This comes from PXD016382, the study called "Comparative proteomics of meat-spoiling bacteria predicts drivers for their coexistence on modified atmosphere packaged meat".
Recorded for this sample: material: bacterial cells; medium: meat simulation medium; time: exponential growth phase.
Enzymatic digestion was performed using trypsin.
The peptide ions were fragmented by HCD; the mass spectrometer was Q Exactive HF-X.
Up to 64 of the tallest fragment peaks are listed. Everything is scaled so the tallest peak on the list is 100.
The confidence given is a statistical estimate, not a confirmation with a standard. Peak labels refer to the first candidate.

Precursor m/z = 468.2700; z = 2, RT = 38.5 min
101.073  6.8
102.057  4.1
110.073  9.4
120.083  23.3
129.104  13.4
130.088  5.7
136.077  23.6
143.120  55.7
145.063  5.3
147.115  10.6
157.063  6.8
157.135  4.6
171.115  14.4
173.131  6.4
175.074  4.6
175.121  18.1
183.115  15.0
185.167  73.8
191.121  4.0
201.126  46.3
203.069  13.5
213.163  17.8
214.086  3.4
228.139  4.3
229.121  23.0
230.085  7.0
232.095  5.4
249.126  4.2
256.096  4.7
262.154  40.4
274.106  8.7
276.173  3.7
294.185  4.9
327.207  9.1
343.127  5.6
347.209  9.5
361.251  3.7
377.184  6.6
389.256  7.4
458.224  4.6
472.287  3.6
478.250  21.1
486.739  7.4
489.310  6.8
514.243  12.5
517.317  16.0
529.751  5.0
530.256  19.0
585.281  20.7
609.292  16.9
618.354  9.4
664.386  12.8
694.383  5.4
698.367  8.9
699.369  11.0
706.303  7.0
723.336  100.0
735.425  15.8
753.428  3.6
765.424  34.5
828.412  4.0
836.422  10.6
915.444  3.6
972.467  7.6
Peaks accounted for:
147.115  y1 +K
361.251  y3 +TL
489.310  y4 +Q
618.354  y5 +E
765.424  y6 +F
171.115  b2 +AV
129.104  y1-18
130.088  y1-17
472.287  y4-17
143.120  a2
101.073  imm Q
102.057  imm E
120.083  imm F
Likeliest peptide: AVFEQTLK
How sure: 99%
Other candidates: none found
PTMs: none
Molecular formula: C43H70N10O13
Calculated monoisotopic mass: 934.5124 Da
Precursor error: +13.9 ppm
Backbone bonds with an ion: 5 of 7
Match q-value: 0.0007
Protein match: DNA replication and repair protein RecF (recF, A0AB35FZG3)
Location: 242-249
Protein's organism: Leuconostoc gelidum
Apparently also in the isolation window: LDISGSELAHDSR, 3+, precursor 467.24. Ions: y1 175.121, b2 229.121, y2 262.154, y3 377.184, y4 514.243, y5 585.281, y6 698.367